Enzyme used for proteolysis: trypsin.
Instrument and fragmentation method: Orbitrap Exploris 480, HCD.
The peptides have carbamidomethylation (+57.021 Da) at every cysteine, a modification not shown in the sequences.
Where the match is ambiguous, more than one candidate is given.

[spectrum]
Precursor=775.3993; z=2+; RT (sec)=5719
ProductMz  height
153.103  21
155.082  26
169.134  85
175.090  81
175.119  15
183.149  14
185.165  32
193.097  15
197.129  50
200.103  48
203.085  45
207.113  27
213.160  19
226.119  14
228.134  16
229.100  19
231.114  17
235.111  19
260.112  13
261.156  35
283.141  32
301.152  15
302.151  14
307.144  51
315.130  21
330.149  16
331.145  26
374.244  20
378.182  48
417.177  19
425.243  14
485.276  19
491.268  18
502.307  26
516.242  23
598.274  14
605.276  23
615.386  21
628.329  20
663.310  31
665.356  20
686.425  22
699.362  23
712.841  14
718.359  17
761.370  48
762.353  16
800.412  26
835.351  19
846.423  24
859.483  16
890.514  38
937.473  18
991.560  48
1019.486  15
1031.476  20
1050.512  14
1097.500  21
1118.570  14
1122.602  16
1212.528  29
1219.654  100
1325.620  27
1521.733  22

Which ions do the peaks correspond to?
y11: 1219.654
a2: 175.090
y9: 991.560
b2: 203.085
y8: 890.514
y2: 261.156
b3: 331.145
int PMTGFA: 605.276
y6: 686.425
y5: 615.386
b10-NH3: 1031.476
y12-H2O++: 665.356
y3: 374.244
y4-NH3: 485.276
int PMT: 330.149
y10: 1122.602

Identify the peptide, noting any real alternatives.
AMQPMTGFAIQLNK
Match confidence: 99%

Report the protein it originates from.
AP complex subunit beta (A0A8R1WL72), residues 724 to 737.

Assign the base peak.
m/z 1219.654 is assigned as y11, that is, the last 11 residues (PMTGFAIQLNK), charge 1+.

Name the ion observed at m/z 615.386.
That peak, m/z 615.386, is y5: the last 5 residues (IQLNK), charge 1+.

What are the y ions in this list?
y2, y3, y5, y6, y8, y9, y10 and y11.